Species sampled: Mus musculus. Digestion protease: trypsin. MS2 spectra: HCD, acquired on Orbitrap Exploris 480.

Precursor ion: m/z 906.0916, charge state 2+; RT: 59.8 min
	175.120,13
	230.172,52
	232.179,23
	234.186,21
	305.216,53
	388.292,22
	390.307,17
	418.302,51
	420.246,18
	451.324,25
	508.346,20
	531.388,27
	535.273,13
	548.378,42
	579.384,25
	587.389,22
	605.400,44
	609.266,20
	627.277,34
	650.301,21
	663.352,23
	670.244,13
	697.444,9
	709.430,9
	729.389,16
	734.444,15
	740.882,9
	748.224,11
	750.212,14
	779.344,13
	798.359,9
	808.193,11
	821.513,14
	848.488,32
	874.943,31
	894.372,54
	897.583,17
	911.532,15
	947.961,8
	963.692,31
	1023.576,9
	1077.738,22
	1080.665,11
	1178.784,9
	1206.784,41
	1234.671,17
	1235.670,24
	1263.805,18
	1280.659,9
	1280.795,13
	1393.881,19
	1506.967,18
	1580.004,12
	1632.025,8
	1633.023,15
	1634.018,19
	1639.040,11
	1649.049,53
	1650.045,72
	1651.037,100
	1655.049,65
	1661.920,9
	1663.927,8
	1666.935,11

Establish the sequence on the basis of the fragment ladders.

From precursor m/z 906.0916 and charge 2+, the neutral mass comes to 1810.169 Da.

y series (read from the C-terminus; start 19.018, water plus a proton):
y1 451.324: +432.306 = K(+304.21)
y2 548.378: +97.054 = P
y3 605.400: +57.022 = G
y4 734.444: +129.044 = E
y5 848.488: +114.044 = N
y6 1280.795: +432.307 = K(+304.21)
y7 1393.881: +113.086 = L/I
Last y -> MH+ (whole peptide): 417.29 = L/I with the terminal +304.21

b series from the N-terminal end, starting value H+ (1.007):
b1 418.302: +417.295 = L/I with the terminal +304.21
b2 531.388: +113.086 = L/I
b3 963.692: +432.304 = K(+304.21)
b4 1077.738: +114.046 = N
b5 1206.784: +129.046 = E
b6 1263.805: +57.021 = G
Step from the last b ion to MH+ less water: 529.36 = a gap that fits K(+304.21) + P (order open)

The peptide assignment is [TMTpro]-ILK[TMTpro]NEGPK[TMTpro], for which the calculated mass is 1810.150 Da. The masses do not tell L from I, so that choice is not read from the ladders.

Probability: 0.99
Peak labels: whole tag = 305.216, a1 = 390.307, b1 = 418.302, y1 = 451.324, b2 = 531.388, y2 = 548.378, y3-18 = 587.389, y3 = 605.400, y7^2 = 697.444, y4 = 734.444, y5 = 848.488, precursor-17^2 = 897.583, b3 = 963.692, b4 = 1077.738, a5 = 1178.784, b5 = 1206.784, b6 = 1263.805, y6 = 1280.795, y7 = 1393.881